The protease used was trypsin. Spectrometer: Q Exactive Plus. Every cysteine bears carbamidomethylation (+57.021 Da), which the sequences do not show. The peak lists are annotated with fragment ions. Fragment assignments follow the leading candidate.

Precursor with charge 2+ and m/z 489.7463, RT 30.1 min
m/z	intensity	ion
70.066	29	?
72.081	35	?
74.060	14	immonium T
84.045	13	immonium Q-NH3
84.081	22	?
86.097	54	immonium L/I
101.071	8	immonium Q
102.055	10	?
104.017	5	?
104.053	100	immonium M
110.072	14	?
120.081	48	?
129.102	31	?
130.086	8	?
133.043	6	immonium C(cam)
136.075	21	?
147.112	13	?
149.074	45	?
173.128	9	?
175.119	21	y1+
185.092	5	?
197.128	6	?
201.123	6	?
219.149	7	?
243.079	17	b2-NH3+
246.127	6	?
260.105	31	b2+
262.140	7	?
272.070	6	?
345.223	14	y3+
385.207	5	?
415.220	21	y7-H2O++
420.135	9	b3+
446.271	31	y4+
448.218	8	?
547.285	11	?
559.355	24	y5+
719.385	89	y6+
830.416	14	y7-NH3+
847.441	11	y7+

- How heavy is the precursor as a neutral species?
  977.478 Da, i.e. (m/z − 1.00728) × 2.

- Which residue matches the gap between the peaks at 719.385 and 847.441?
  The spacing of 128.056 matches glutamine (Q), whose residue mass is 128.059.

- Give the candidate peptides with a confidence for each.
  MQCITGLR (0.99)

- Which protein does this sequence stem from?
  Nicotinate phosphoribosyltransferase (TGGT1_208530, S7UJM2), residues 541 to 548.

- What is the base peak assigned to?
  m/z 104.053 corresponds to immonium M, i.e. the immonium ion of methionine.